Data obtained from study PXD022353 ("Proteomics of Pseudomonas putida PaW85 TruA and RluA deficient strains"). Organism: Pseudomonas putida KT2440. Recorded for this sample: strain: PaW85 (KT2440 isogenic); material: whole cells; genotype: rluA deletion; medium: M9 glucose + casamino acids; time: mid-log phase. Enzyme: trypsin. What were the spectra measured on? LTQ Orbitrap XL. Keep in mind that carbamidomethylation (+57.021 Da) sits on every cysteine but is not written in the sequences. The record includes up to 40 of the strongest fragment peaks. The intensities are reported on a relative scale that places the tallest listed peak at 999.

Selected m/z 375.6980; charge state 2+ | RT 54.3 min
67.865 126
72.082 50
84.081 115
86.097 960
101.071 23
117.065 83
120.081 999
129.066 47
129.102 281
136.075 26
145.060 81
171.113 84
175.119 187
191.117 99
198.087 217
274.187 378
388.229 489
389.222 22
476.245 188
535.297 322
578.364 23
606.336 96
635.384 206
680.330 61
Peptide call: GSAFGGVR
Confidence: 0.99
Molecular formula: C32H51N11O10 | Precursor mass error: -0.8 ppm | Backbone bonds with an ion: 5 of 7 | Measured neutral mass: 749.381 Da | Residues the ladder does not order: G1-S2
Peak labels:
| m/z | ion |
|---|---|
| 120.081 | Imm-F |
| 388.229 | y4 |
| 274.187 | y2 |
| 535.297 | y5 |
| 198.087 | b3-18 |
| 175.119 | y1 |
| 606.336 | y6 |
| 117.065 | a2 |
| 145.060 | b2 |
| 72.082 | Imm-V |